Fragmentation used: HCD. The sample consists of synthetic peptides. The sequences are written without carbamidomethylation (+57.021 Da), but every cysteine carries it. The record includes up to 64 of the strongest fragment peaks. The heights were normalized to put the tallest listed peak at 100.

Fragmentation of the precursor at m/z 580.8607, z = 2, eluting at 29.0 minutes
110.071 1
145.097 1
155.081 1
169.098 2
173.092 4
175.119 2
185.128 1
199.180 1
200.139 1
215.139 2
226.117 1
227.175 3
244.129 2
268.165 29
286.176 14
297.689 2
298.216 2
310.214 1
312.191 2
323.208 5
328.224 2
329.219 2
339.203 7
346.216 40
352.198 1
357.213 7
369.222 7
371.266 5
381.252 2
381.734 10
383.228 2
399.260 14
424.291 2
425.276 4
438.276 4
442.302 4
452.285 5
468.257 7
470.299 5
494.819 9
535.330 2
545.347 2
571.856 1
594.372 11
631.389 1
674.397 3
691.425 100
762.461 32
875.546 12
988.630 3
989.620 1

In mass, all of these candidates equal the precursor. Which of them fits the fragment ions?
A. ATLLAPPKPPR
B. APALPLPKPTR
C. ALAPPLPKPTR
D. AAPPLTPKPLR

It's A: ATLLAPPKPPR.

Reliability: 0.99
Peak labels: 145.097 = a2, 155.081 = b2-H2O, 169.098 = internal AP, 173.092 = b2, 175.119 = y1, 185.128 = internal LA, 199.180 = internal LL-CO, 215.139 = internal TL, 227.175 = internal LL, 268.165 = b3-H2O, 286.176 = b3, 297.689 = y5^2, 310.214 = internal TLL-H2O, 323.208 = internal PPK, 328.224 = internal TLL, 346.216 = y6^2, 352.198 = y3-NH3, 369.222 = y3, 371.266 = a4, 381.252 = b4-H2O, 381.734 = y7^2, 399.260 = b4, 438.276 = y8^2, 442.302 = a5, 452.285 = b5-H2O, 470.299 = b5, 494.819 = y9^2, 545.347 = y10^2, 571.856 = precursor-H2O^2, 594.372 = y5, 674.397 = y6-NH3, 691.425 = y6, 762.461 = y7, 875.546 = y8, 988.630 = y9